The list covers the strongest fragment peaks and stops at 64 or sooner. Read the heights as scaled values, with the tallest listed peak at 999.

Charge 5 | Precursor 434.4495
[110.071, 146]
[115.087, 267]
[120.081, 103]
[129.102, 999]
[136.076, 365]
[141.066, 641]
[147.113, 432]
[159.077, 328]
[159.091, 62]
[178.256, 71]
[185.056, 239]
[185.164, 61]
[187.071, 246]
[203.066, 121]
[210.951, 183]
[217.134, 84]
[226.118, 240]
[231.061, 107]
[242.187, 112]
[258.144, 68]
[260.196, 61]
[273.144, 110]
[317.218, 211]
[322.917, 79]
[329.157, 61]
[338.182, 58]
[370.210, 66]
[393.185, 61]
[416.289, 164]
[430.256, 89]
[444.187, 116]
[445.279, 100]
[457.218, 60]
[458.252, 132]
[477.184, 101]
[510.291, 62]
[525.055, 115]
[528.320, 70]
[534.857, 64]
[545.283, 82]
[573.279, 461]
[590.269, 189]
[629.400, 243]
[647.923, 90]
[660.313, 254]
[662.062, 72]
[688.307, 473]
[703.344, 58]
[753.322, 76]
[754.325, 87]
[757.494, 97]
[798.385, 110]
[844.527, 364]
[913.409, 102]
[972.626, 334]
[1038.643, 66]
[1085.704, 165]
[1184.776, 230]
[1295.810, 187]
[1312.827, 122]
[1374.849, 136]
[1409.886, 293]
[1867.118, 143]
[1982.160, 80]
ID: ADDGRPFPQVIKSKGGVVGIK [almost certain]
Molecular formula: C97H162N28O28 | Calculated monoisotopic mass: 2167.2113 Da | Backbone bonds with an ion: 14 of 20 | From protein: Fructose-bisphosphate aldolase A (ALDOA, P00883) | Location: 88-108 | Order taken from the database: A1-D2, G4-F7, G15-V17
Peak identities:
[110.071, 146] unknown
[115.087, 267] unknown
[120.081, 103] immonium F
[129.102, 999] y1-H2O
[136.076, 365] unknown
[141.066, 641] unknown
[147.113, 432] y1
[159.077, 328] a2
[159.091, 62] unknown
[178.256, 71] unknown
[185.056, 239] unknown
[185.164, 61] unknown
[187.071, 246] b2
[203.066, 121] unknown
[210.951, 183] unknown
[217.134, 84] unknown
[226.118, 240] unknown
[231.061, 107] unknown
[242.187, 112] y2-H2O
[258.144, 68] unknown
[260.196, 61] y2
[273.144, 110] unknown
[317.218, 211] y3
[322.917, 79] unknown
[329.157, 61] internal-DGR
[338.182, 58] unknown
[370.210, 66] unknown
[393.185, 61] unknown
[416.289, 164] y4
[430.256, 89] unknown
[444.187, 116] internal-DDGR
[445.279, 100] unknown
[457.218, 60] unknown
[458.252, 132] internal-GRPF
[477.184, 101] unknown
[510.291, 62] unknown
[525.055, 115] unknown
[528.320, 70] unknown
[534.857, 64] unknown
[545.283, 82] unknown
[573.279, 461] unknown
[590.269, 189] unknown
[629.400, 243] y7
[647.923, 90] y13-H2O^2
[660.313, 254] unknown
[662.062, 72] unknown
[688.307, 473] unknown
[703.344, 58] unknown
[753.322, 76] unknown
[754.325, 87] unknown
[757.494, 97] y8
[798.385, 110] unknown
[844.527, 364] y9
[913.409, 102] unknown
[972.626, 334] y10
[1038.643, 66] unknown
[1085.704, 165] y11
[1184.776, 230] y12
[1295.810, 187] y13-NH3
[1312.827, 122] y13
[1374.849, 136] unknown
[1409.886, 293] y14
[1867.118, 143] y18
[1982.160, 80] y19

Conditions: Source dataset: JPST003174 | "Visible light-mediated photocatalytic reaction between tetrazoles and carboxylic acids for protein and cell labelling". Sample details: material: aldolase protein. Proteins were cut into peptides with trypsin. The experiment used HCD for fragmentation.